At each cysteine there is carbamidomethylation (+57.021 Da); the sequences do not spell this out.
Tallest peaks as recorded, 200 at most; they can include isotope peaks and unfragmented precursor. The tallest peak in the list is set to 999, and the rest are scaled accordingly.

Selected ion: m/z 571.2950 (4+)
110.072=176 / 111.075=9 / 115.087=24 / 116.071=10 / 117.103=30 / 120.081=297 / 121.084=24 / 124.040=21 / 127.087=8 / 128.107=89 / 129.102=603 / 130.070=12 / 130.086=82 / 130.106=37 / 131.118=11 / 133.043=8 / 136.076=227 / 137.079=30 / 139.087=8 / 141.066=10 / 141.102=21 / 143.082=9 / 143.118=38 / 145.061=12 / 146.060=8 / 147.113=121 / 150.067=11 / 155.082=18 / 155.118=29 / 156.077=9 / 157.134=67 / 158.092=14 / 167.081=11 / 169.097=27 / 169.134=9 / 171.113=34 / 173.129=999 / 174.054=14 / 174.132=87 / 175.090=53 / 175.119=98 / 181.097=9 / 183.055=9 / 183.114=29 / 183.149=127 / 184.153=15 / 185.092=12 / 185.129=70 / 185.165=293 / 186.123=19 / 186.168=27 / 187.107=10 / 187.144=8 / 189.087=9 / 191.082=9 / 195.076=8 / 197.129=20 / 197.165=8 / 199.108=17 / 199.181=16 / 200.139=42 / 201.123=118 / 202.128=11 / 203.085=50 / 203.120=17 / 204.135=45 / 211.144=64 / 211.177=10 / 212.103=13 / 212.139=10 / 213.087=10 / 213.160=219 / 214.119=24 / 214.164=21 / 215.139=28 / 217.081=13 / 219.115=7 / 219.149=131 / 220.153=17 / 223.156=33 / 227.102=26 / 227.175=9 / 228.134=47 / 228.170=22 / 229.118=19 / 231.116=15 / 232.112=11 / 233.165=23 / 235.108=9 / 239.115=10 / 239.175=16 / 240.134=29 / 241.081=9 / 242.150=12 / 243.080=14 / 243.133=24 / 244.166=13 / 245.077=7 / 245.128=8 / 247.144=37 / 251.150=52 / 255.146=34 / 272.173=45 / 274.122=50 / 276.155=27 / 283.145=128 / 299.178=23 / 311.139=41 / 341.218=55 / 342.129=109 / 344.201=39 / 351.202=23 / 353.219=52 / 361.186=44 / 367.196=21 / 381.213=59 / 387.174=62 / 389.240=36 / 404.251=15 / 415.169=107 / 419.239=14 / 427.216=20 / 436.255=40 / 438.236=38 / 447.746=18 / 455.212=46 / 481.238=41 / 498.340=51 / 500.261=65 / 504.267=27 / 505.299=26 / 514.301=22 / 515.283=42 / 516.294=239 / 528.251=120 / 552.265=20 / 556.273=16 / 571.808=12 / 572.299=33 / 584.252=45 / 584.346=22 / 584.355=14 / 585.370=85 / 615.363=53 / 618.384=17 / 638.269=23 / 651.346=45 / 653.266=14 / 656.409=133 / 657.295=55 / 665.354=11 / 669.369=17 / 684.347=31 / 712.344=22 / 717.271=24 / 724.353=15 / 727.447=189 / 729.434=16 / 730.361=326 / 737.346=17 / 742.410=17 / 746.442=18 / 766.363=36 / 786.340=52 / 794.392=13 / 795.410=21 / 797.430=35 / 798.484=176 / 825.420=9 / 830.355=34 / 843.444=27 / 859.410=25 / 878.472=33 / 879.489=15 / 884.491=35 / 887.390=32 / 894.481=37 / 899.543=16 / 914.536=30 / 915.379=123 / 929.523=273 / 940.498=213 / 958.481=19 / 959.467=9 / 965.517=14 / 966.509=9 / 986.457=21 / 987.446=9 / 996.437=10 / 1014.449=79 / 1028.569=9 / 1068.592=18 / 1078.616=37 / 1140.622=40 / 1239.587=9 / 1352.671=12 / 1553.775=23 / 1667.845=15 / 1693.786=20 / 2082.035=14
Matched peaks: 147.113 (y1) | 276.155 (y2) | 389.240 (y3) | 504.267 (y4) | 730.361 (y6) | 843.444 (y7) | 940.498 (y8) | 1068.592 (y9) | 2082.035 (y18) | 201.123 (b2) | 986.457 (b9) | 129.102 (y1-18) | 130.086 (y1-17) | 130.070 (y2-17^2) | 183.114 (b2-18) | 240.134 (b3-18) | 173.129 (a2) | 228.134 (int. IGG) | 342.129 (int. PED) | 415.169 (int. GGYH) | 455.212 (int. LPED) | 552.265 (int. PLPED) | 665.354 (int. PLPEDL) | 110.072 (immonium H) | 136.076 (immonium Y) | 111.075 (immonium H iso1) | 130.106 (y1-18 iso1) | 137.079 (immonium Y iso1) | 174.132 (a2 iso1) | 202.128 (b2 iso1)
Likeliest peptide: SIGGYHIEEEVKPLPEDLEK (prob. 90%)
Modifications: none
Elemental formula: C102H160N24O35
Backbone bonds with an ion: 10 of 19
Precursor neutral mass: 2281.151 Da

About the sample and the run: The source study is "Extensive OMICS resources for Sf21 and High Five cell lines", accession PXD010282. Organisms in this study: Spodoptera frugiperda and Trichoplusia ni. Experimental condition: strain: Sf21; material: cells; extract: tryptic peptides, high pH reversed-phase prefractionated; method: MaxQuant Andromeda peak list, HCD FTMS. The digestion used trypsin. Peaks come from MaxQuant's processed lists, in which most multiply charged fragments are given as 1+.